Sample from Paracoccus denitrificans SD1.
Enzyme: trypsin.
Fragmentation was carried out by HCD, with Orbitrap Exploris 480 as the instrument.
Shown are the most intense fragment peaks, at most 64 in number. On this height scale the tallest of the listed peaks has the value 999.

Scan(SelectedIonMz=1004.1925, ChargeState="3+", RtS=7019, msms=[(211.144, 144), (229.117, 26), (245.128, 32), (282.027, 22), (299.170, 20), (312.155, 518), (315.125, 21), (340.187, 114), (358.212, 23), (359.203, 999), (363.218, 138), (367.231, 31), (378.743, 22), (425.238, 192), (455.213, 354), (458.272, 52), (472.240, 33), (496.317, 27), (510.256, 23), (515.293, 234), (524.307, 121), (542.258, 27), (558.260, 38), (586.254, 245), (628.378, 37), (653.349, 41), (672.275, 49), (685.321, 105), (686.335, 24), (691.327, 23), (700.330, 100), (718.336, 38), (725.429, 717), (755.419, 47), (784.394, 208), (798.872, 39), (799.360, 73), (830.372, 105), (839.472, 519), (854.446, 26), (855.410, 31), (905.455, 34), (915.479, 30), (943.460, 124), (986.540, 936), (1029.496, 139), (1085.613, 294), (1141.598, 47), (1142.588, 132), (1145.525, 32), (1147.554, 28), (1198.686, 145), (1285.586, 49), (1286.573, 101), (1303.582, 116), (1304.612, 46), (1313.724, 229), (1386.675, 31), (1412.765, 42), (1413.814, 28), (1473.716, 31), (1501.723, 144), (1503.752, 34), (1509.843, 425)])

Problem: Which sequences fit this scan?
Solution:
1) VVPIEDMPFLSDGTPVDLVFNPLGVPSR (98%)

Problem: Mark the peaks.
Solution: 359.203: y3, 986.540: y9, 725.429: y7, 839.472: y8, 312.155: internal PVD, 1509.843: y14, 455.213: internal PIED, 1085.613: y10, 586.254: internal PIEDM, 515.293: y5, 1313.724: y12, 784.394: b7, 425.238: internal PVDL, 1198.686: y11, 1501.723: b14, 211.144: internal PI, 363.218: y7++, 524.307: internal PVDLV, 340.187: internal PIE, 458.272: y4, 755.419: y14++, 1141.598: b10, 653.349: b6, 628.378: y6, 245.128: y2-NH3, 367.231: internal PLGV, 229.117: internal DL, 358.212: internal PFL